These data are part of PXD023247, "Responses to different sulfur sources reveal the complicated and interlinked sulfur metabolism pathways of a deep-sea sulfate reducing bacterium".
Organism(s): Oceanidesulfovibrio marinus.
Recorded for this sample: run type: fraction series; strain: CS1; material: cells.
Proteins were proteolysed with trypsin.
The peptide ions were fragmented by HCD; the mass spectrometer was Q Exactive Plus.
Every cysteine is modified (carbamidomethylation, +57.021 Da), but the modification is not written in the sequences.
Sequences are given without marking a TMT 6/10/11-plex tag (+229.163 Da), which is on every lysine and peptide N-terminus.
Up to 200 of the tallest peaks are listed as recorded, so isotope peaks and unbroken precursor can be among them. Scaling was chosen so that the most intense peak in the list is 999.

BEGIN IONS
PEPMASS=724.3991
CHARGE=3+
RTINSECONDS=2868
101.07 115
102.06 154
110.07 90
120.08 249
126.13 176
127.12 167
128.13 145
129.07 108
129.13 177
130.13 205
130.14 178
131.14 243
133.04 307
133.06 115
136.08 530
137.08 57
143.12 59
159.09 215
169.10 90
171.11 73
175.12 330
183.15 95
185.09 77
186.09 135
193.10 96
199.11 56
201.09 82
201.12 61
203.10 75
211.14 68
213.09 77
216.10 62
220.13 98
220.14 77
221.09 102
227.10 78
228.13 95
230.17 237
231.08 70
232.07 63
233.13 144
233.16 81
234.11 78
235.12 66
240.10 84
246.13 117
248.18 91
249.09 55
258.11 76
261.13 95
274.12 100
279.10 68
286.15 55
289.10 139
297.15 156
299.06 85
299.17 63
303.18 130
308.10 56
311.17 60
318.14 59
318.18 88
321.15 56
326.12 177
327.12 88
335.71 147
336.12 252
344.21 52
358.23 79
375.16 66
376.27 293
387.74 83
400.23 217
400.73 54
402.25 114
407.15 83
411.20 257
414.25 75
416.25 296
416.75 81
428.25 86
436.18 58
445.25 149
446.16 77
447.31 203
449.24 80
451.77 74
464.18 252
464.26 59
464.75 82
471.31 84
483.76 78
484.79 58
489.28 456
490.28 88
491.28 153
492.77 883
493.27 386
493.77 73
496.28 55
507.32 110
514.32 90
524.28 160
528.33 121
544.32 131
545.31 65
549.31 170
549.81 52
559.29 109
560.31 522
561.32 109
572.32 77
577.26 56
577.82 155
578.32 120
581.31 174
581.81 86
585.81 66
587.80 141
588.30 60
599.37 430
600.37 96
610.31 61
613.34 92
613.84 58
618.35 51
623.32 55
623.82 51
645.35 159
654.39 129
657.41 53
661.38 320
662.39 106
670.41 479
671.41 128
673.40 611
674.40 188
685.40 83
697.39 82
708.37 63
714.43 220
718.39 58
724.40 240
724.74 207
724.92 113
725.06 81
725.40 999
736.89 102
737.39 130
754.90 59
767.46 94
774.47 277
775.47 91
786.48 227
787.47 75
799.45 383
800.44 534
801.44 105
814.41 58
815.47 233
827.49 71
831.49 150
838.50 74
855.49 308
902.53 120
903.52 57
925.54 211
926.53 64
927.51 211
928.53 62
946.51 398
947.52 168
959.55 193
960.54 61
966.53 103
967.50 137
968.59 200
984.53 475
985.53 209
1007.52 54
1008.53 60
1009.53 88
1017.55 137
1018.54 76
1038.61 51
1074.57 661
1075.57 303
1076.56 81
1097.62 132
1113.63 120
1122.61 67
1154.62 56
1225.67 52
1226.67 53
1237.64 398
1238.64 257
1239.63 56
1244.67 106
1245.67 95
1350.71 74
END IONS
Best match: QLGAAEQGLGACILASVQR, confident
Chemical formula: C89[13C]4H160N27[15N]O29S; Calculated monoisotopic mass: 2170.1731 Da; Intensity explained: 36%; Bond coverage: 18 of 18; Taxon: Oceanidesulfovibrio marinus; Stretches of unproven order: none
What each peak is:
1074.57 y10+
673.40 y6+
560.31 y5+
670.41 b5+
984.53 b8+
489.28 y4+
599.37 b4+
946.51 y8+
799.45 b6+
175.12 y1+
133.04 C(cam) immonium
1075.57 y10+ iso1
131.14 reporter ion
724.40 precursor+++
230.17 cleaved tag
786.48 y7+
927.51 b7+
985.53 b8+ iso1
724.74 precursor+++ iso1
130.13 reporter ion
674.40 y6+ iso1
130.14 reporter ion
129.13 reporter ion
126.13 reporter ion
947.52 y8+ iso1
127.12 reporter ion
102.06 E immonium
128.13 reporter ion
289.10 int(GAC)
967.50 b8-NH3+
1017.55 y9+
1097.62 b9+
303.18 y2+
671.41 b5+ iso1
528.33 b3+
101.07 Q immonium
402.25 y3+
561.32 y5+ iso1
1244.67 y12+
966.53 b8-H2O+
600.37 b4+ iso1
228.13 int(GLG)
1245.67 y12+ iso1
471.31 b2+
464.75 y8-H2O++
358.23 b1+
299.17 int(QGL)
718.39 precursor-H2O+++
286.15 y2-NH3+
1226.67 y12-H2O+
1225.67 b11+